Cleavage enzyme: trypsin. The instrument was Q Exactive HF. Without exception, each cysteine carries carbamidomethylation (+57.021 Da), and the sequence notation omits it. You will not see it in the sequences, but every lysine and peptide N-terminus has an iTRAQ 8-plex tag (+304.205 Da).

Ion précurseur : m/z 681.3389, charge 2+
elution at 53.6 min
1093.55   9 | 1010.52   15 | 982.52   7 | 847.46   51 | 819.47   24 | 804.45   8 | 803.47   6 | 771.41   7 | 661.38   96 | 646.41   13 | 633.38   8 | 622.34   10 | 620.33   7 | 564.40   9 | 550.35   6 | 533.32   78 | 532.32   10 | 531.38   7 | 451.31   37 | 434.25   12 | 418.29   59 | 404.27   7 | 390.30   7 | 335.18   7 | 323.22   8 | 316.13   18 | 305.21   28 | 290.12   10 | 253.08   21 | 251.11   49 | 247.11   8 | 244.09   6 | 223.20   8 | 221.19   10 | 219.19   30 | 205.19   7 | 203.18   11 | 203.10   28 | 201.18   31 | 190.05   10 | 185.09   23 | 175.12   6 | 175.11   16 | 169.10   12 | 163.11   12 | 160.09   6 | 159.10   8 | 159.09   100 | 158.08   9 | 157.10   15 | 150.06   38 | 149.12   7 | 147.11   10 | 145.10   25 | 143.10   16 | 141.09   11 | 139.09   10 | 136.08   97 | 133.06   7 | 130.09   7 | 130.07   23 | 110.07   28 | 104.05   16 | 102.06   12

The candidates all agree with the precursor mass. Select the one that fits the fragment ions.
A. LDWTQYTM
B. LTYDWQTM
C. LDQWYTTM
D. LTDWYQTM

The answer is LDQWYTTM, option C.

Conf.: almost certain
Annotated peaks: {"Imm-M": 104.05, "Imm-Y": 136.08, "y1": 150.06, "Imm-W": 159.09, "int TT-CO": 175.11, "int TT-H2O": 185.09, "int TT": 203.10, "int DQ": 244.09, "y2": 251.11, "a1": 390.30, "b1": 418.29, "b2": 533.32, "a3": 633.38, "b3": 661.38, "a4": 819.47, "b4": 847.46, "a5": 982.52, "b5": 1010.52, "b6-H2O": 1093.55}